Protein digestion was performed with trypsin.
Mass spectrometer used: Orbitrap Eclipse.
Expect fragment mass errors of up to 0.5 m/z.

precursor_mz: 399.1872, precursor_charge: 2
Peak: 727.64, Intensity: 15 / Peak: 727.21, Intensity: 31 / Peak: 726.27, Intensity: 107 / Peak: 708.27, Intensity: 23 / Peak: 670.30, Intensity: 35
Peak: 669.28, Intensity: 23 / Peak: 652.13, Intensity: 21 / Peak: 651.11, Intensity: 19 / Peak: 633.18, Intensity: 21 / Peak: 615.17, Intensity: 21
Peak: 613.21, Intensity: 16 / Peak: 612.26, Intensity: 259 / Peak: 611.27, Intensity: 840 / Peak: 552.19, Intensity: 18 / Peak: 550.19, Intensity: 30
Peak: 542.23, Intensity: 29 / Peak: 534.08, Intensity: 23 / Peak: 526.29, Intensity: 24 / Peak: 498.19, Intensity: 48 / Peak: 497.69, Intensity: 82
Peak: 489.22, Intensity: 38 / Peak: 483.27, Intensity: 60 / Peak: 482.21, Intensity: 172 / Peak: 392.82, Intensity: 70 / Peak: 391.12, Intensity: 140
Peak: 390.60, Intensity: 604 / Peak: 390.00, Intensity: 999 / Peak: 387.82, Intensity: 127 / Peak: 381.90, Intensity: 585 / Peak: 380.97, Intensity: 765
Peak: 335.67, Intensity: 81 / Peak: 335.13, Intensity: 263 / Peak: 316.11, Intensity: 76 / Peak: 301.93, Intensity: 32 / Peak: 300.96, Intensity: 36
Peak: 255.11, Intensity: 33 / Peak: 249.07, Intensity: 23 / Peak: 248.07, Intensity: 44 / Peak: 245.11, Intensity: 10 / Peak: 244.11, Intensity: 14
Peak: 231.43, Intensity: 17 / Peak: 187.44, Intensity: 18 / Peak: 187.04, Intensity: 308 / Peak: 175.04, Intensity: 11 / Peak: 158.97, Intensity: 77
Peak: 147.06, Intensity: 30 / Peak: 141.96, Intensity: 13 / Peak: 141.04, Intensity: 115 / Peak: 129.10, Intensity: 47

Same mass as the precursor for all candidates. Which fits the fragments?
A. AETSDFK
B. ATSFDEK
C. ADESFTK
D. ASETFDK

C; ADESFTK.

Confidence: 95%
Fragment matches:
- y1-H2O+, 129.10
- y1+, 147.06
- a2+, 158.97
- b2+, 187.04
- y2+, 248.07
- b3+, 316.11
- parent-H2O++, 390.00
- y4+, 482.21
- y4+ isotope, 483.27
- b5+, 550.19
- y5+, 611.27
- y5+ isotope, 612.26
- b6-H2O+, 633.18
- y6-H2O+, 708.27
- y6+, 726.27
- y6+ isotope, 727.21